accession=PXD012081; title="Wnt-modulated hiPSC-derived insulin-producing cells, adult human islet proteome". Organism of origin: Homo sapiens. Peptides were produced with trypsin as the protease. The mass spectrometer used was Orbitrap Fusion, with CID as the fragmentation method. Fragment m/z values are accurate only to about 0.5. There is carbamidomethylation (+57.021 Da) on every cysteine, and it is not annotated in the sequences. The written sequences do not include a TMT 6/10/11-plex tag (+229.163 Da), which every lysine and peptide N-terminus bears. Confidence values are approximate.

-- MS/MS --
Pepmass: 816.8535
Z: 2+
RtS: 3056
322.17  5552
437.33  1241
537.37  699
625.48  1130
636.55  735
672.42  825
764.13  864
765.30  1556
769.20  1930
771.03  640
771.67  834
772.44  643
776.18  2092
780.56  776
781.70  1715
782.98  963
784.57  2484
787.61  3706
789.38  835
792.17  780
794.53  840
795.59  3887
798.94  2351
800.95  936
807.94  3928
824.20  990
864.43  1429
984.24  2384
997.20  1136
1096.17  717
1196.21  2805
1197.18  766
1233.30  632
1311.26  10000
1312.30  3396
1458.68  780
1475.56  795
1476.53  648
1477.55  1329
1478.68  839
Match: GFTCECPDDFR
Confidence in the match: very strong, 99%
Modifications: only the fixed ones
Elemental formula: C66[13C]4H102N17[15N]O23S2
Matched intensity: 46%
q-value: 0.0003
From protein: Low-density lipoprotein receptor-related protein 2 (LRP2, P98164)
Position in protein: 3488-3498
Species: Homo sapiens
Precursor neutral mass: 1631.692 Da
Interpreted peaks: {"322.17": "y2", "437.33": "y3", "792.17": "y6-NH3", "807.94": "parent-H2O 2+", "824.20": "b5", "984.24": "b6", "1196.21": "b8", "1197.18": "b8 isotope", "1311.26": "b9", "1312.30": "b9 isotope", "1458.68": "b10"}